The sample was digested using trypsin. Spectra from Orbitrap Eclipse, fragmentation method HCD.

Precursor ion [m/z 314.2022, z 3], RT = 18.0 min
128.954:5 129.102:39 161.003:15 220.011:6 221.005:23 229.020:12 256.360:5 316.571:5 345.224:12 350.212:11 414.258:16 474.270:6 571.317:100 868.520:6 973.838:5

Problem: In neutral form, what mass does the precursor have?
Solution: 939.585 Da [(m/z − 1.00728) × 3].

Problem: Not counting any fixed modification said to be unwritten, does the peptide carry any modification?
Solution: The answer is no.

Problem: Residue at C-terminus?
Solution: Arginine (R).

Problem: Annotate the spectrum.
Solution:
345.224  y3
474.270  y4
571.317  y5
350.212  y6²⁺
414.258  y7²⁺

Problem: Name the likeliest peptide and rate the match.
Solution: LKKPEAVR, probability 99%

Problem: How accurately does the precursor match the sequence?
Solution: The expected m/z is 314.2028, making the error -1.9 ppm.

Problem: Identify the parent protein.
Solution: Protein SGT1 homolog (SUGT1, Q9Y2Z0), residues 246 to 253.

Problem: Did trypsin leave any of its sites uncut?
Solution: Number missed: 1, directly after K2.